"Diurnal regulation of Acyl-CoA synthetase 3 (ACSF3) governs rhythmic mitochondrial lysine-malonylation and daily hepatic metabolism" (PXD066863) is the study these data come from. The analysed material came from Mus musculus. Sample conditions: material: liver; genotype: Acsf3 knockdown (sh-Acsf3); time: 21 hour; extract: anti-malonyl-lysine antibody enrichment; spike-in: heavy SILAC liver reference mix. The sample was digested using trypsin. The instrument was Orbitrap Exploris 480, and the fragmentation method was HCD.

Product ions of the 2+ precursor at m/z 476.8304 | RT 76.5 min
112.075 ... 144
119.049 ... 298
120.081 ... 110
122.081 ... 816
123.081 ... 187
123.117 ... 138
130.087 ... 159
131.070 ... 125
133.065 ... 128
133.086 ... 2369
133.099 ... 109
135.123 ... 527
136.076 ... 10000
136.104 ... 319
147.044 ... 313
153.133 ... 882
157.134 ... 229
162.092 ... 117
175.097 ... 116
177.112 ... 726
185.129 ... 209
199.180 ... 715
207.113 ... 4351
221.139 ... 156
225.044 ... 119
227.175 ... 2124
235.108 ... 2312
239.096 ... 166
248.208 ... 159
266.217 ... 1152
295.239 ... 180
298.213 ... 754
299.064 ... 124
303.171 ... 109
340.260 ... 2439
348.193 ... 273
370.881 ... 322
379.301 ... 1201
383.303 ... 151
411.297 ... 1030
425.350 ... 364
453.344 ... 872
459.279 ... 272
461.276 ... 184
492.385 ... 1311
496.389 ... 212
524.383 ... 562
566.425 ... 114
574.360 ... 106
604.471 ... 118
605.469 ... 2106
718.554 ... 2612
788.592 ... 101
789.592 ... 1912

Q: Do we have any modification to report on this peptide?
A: Yes, a heavy SILAC label on K8.

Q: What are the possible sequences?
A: YALLLLLK[Label:13C(6)] [firm]

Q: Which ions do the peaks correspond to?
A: 135.12 -> y1-H2O, 136.08 -> immonium Y, 136.10 -> y1-NH3, 153.13 -> y1, 157.13 -> int AL-CO, 185.13 -> int AL, 199.18 -> int LL-CO, 207.11 -> a2, 227.18 -> int LL, 235.11 -> b2, 248.21 -> y2-H2O, 266.22 -> y2, 298.21 -> int ALL, 340.26 -> int LLL, 348.19 -> b3, 379.30 -> y3, 411.30 -> int ALLL, 453.34 -> int LLLL, 461.28 -> b4, 492.39 -> y4, 574.36 -> b5, 605.47 -> y5, 718.55 -> y6, 789.59 -> y7

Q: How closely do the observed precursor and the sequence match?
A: -0.2 ppm, based on a calculated m/z of 476.8305.

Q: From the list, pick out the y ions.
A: y1, y2, y3, y4, y5, y6 and y7.

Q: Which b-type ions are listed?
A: b2, b3, b4 and b5.

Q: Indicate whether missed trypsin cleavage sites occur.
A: Zero missed sites.